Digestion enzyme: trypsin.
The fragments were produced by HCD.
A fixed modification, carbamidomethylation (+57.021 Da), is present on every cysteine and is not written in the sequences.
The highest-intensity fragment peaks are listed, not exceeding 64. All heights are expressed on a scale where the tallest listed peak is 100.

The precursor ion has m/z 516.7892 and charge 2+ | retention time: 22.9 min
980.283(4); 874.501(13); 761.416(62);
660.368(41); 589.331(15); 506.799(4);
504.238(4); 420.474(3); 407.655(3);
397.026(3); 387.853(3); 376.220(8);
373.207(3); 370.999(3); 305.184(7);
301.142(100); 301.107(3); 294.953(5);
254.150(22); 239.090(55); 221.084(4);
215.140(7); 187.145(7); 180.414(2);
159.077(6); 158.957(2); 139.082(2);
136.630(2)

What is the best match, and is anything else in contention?
GTITANVAGTK (very high)

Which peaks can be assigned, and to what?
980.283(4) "?"; 874.501(13) "y9"; 761.416(62) "y8";
660.368(41) "y7"; 589.331(15) "y6"; 506.799(4) "?";
504.238(4) "?"; 420.474(3) "?"; 407.655(3) "?";
397.026(3) "?"; 387.853(3) "?"; 376.220(8) "y4";
373.207(3) "b4"; 370.999(3) "?"; 305.184(7) "y3";
301.142(100) "?"; 301.107(3) "?"; 294.953(5) "?";
254.150(22) "b3-18"; 239.090(55) "?"; 221.084(4) "?";
215.140(7) "int TI"; 187.145(7) "int TI-28"; 180.414(2) "?";
159.077(6) "b2"; 158.957(2) "?"; 139.082(2) "?";
136.630(2) "?"

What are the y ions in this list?
y3, y4, y6, y7, y8 and y9.